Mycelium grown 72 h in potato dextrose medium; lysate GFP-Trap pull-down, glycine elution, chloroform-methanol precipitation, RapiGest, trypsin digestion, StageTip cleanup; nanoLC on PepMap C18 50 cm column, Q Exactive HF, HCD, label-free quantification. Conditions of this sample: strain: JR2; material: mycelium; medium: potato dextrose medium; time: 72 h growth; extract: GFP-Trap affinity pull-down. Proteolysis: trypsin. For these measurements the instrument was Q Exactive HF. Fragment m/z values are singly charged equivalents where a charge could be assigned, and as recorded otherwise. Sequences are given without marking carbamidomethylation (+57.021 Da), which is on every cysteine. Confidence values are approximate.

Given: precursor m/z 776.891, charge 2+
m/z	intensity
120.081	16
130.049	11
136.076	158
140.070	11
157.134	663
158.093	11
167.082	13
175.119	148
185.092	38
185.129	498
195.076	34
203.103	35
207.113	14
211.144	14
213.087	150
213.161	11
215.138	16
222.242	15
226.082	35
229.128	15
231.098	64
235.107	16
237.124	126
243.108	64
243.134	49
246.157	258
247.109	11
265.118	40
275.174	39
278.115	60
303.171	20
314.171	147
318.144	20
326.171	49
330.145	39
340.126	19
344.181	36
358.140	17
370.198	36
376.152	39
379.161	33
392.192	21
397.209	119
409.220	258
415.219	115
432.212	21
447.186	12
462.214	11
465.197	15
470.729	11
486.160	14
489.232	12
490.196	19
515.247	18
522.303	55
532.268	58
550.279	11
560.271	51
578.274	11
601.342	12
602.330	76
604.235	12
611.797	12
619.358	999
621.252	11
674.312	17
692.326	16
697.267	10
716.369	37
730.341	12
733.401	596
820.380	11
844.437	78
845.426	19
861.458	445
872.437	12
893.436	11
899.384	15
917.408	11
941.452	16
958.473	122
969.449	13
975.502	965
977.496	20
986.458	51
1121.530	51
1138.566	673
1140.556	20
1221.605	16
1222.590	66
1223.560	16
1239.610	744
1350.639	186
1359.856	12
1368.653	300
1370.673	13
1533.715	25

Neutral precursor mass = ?
1551.767 Da, where the mass equals 2 times (m/z − 1.00728).

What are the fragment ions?
175.119 = y1 +R, 246.157 = y2 +A, 409.220 = y3 +Y, 522.303 = y4 +L, 619.358 = y5 +P, 733.401 = y6 +N, 861.458 = y7 +Q, 975.502 = y8 +N, 1138.566 = y9 +Y, 1239.610 = y10 +T, 1368.653 = y11 +E, 185.129 = b2 +AL, 314.171 = b3 +E, 415.219 = b4 +T, 692.326 = b6 +YN, 820.380 = b7 +Q, 158.093 = y1-NH3, 229.128 = y2-NH3, 392.192 = y3-NH3, 602.330 = y5-NH3, 716.369 = y6-NH3, 844.437 = y7-NH3, 958.473 = y8-NH3, 1121.530 = y9-NH3, 1221.605 = y10-H2O, 1222.590 = y10-NH3, 611.797 = y10-NH3 2+, 1350.639 = y11-H2O, 397.209 = b4-H2O, 560.271 = b5-H2O, 674.312 = b6-H2O, 917.408 = b8-NH3, 157.134 = a2, 203.103 = internal-ET-CO, 207.113 = internal-YA-CO, 211.144 = internal-PL, 213.087 = internal-ET-H2O, 215.138 = internal-LE-CO, 231.098 = internal-ET, 235.107 = internal-YA, 237.124 = internal-TY-CO, 243.108 = internal-NQ, 243.134 = internal-LE, 247.109 = internal-TY-H2O, 265.118 = internal-TY, 278.115 = internal-YN, 326.171 = internal-LET-H2O, 344.181 = internal-LET, 379.161 = internal-TYN, 136.076 = imm. Y

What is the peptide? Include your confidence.
ALETYNQNPLYAR, probability 99%

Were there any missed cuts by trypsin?
No.

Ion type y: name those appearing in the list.
y1, y2, y3, y4, y5, y6, y7, y8, y9, y10 and y11.